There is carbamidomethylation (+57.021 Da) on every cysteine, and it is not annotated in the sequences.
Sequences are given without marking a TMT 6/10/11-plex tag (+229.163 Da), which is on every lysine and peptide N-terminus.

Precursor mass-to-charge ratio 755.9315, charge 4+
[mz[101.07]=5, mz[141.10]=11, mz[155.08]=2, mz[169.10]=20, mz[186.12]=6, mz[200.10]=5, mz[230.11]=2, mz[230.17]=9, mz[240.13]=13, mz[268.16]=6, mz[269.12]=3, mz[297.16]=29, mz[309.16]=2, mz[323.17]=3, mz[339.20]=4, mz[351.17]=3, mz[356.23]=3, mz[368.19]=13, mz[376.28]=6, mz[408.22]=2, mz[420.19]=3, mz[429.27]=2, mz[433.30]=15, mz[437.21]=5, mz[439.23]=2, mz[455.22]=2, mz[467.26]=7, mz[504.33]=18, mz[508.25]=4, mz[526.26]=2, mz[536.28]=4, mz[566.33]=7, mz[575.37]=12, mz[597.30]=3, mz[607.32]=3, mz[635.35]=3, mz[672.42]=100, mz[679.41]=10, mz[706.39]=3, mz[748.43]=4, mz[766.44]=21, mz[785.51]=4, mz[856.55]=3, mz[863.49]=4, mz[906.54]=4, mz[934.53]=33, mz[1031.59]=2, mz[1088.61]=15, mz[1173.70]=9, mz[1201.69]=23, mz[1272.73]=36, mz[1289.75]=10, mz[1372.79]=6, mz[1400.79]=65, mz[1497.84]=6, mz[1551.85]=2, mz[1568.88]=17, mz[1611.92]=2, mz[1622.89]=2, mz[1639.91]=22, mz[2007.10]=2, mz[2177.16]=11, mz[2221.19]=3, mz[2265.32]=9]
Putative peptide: AQHLSPAPGLAQPAAPAQASAAIPAAGK, probability 0.99
Mods: only the fixed ones
Error: -0.1 ppm
Bonds covered: 22 of 27
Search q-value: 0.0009
Source protein: Specifically androgen-regulated gene protein (SARG, Q9BW04)
Position in protein: 381-408
Neutral mass: 3019.697 Da
Ions assigned: 672.42 y5; 1400.79 b12; 1272.73 b11; 934.53 b7; 297.16 internal AQP; 1201.69 b10; 1639.91 b15; 766.44 b5; 169.10 internal PA; 504.33 y3; 1568.88 b14; 433.30 y2; 1088.61 b9; 368.19 internal AQPA; 240.13 internal PAA; 575.37 y4; 141.10 internal PA-CO; 679.41 b4; 230.17 tag ion; 1173.70 a10; 566.33 b3; 467.26 internal PGLAQ; 1372.79 a12; 376.28 y1; 1497.84 b13; 268.16 internal PGL; 101.07 immonium Q; 200.10 internal AQ; 339.20 internal APGL; 785.51 y6; 748.43 b5-H2O; 906.54 a7; 536.28 internal PAAPAQ; 863.49 b6; 323.17 internal PAPG; 856.55 y7; 2007.10 b19; 455.22 internal PAQAS; 408.22 internal PAAPA; 155.08 internal PG; 429.27 b2; 1551.85 b14-NH3; 1031.59 b8; 230.11 internal ASA; 526.26 internal PAQASA; 1622.89 b15-NH3; 1611.92 a15

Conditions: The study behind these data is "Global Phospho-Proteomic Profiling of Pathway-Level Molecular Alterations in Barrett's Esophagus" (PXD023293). Species: Homo sapiens. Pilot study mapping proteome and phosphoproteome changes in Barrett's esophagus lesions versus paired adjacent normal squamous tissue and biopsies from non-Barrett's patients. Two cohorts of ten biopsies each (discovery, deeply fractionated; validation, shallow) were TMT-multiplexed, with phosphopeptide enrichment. Conditions of this sample: material: esophageal biopsy; multiplexed: Barrett's esophagus, paired adjacent normal and non-Barrett's control biopsies. Digestion was done with trypsin. The instrument in this experiment was Q Exactive HF-X. Peaks come from MaxQuant's processed lists, in which most multiply charged fragments are given as 1+.